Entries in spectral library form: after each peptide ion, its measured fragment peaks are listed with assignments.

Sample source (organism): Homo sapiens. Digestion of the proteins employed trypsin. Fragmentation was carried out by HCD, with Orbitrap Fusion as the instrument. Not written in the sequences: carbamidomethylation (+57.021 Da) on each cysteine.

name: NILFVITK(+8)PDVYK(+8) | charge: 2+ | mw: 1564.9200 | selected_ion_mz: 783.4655
#Product m/z, norm. int., Ion
136.075, 312, imm Y
140.187, 289, 
142.768, 304, 
143.049, 439, 
143.062, 474, 
143.075, 583, 
143.201, 295, 
143.215, 299, 
147.115, 303, 
173.458, 409, 
200.138, 919, a2
210.024, 999, 
228.134, 698, b2
291.492, 419, 
341.216, 671, b3
439.712, 396, 
495.173, 371, 
613.350, 494, y10 2+
629.336, 508, y5
866.483, 774, y7
979.584, 777, y8
1029.318, 391, 
1078.654, 656, y9
1151.676, 642, 
ID confidence: firm, 99%